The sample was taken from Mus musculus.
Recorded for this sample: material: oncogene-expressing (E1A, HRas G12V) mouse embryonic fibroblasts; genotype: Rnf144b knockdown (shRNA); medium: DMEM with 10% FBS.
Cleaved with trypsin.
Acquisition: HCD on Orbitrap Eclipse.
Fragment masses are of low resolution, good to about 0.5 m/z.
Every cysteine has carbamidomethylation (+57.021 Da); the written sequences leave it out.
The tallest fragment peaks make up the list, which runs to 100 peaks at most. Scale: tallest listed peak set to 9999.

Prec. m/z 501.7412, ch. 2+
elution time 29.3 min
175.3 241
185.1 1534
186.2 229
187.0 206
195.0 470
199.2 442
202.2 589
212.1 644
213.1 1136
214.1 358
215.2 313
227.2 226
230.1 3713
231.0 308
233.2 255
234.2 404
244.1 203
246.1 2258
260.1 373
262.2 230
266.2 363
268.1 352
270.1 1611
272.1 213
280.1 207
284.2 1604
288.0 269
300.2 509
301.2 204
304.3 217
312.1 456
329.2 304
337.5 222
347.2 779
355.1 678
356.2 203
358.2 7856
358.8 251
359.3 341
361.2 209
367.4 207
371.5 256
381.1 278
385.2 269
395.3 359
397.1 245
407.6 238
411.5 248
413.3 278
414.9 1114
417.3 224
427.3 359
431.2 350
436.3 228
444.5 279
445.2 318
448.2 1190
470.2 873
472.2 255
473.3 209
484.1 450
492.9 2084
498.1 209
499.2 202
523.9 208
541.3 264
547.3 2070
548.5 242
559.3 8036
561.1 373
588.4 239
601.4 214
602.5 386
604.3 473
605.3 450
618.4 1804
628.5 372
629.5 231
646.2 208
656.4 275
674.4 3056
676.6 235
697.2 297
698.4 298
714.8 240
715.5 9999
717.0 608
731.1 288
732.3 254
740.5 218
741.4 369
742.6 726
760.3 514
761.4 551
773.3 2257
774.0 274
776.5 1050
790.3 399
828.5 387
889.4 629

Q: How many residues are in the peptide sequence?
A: A total of 9 residues.

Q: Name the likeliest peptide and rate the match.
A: DNVDPDSLK
Match probability: 0.98

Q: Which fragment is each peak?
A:
- 202.2: a(2)+
- 212.1: b(2)-H2O+
- 213.1: b(2)-NH3+
- 230.1: b(2)+
- 260.1: y(2)+
- 312.1: b(3)-NH3+
- 347.2: y(3)+
- 492.9: p-H2O++
- 559.3: y(5)+
- 674.4: y(6)+
- 773.3: y(7)+

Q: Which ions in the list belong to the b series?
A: b2.

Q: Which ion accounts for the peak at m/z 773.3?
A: The peak at m/z 773.3 comes from y(7)+, that is, the last 7 residues (VDPDSLK), charge 1+.

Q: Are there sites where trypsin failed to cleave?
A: None.